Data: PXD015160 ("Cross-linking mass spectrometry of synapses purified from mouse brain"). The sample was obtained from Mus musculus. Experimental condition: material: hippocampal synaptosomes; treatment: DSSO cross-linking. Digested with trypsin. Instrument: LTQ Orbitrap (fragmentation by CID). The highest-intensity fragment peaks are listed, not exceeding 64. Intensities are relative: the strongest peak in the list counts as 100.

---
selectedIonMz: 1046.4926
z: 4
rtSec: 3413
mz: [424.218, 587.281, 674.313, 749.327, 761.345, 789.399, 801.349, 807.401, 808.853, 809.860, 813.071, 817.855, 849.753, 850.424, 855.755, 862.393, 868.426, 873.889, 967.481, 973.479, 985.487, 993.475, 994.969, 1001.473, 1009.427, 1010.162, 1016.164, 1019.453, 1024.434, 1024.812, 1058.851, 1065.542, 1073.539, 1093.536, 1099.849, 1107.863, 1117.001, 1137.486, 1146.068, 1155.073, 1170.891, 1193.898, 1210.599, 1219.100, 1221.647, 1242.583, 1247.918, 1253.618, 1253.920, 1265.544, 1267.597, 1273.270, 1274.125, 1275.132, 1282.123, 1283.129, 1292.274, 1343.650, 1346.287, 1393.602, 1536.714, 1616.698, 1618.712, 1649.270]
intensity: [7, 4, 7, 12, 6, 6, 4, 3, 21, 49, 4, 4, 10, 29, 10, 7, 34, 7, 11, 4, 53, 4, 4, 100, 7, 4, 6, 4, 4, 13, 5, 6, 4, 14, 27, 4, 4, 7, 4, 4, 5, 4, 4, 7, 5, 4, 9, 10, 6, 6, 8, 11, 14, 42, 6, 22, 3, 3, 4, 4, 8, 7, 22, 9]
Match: RPTEQQQPQPHHIPTSAP[Oxidation]VYQQPQQQQM[Oxidation]TSSYGGYK [0.60]; RPTEQQQPQPHHIP[Oxidation]TSAPVYQQPQQQQM[Oxidation]TSSYGGYK [0.05]
Fragment ions, taking the likeliest candidate: y4 = 424.218 | y5 = 587.281 | y6 = 674.313 | y7 = 761.345 | b13^2 = 789.399 | y14-NH3^2 = 801.349 | y14^2 = 809.860 | b21^3 = 813.071 | b22^3 = 855.755 | y8 = 862.393 | b7 = 868.426 | y15^2 = 873.889 | b17^2 = 967.481 | b25^3 = 973.479 | y9 = 1009.427 | b26^3 = 1016.164 | y17^2 = 1019.453 | b27^3 = 1058.851 | a9 = 1065.542 | b19^2 = 1073.539 | b9 = 1093.536 | b28^3 = 1107.863 | y19-NH3^2 = 1117.001 | y10 = 1137.486 | b20-H2O^2 = 1146.068 | b20^2 = 1155.073 | b21-NH3^2 = 1210.599 | b21^2 = 1219.100 | b32^3 = 1253.920 | y11 = 1265.544 | b22-H2O^2 = 1274.125 | b22^2 = 1283.129 | b35^3 = 1346.287 | y12 = 1393.602 | y27-H2O^2 = 1536.714 | y14 = 1618.712 | y29-H2O^2 = 1649.270